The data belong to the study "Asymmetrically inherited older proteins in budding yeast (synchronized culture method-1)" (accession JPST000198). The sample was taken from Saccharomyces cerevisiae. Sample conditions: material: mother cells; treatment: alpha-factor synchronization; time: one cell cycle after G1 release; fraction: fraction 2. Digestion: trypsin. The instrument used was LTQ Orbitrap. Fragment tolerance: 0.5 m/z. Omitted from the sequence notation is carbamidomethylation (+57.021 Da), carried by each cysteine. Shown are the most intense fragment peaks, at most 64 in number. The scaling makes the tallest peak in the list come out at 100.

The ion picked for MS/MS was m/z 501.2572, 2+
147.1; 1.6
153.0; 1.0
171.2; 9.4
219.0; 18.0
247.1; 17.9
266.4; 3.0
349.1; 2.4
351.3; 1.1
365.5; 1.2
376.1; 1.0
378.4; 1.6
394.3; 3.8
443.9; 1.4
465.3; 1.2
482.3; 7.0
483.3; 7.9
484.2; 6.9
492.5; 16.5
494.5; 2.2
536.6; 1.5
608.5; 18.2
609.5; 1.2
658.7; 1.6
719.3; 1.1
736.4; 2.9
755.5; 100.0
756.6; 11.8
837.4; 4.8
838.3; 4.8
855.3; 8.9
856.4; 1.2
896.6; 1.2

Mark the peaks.
a2 at 219.0, b2 at 247.1, y2 at 266.4, b3 at 394.3, parent-H2O++ at 492.5, y4 at 494.5, y5 at 608.5, y5 iso1 at 609.5, b6 at 736.4, y6 at 755.5, y6 iso1 at 756.6

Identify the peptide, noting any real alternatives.
- DMFNEVLK[Label:13C(6)], 99%

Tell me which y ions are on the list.
y2, y4, y5 and y6.

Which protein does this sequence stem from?
Acetyl-CoA carboxylase (ACC1, Q00955), residues 1962 to 1969.

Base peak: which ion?
m/z 755.5 represents y6, namely the last 6 residues (FNEVLK), charge 1+.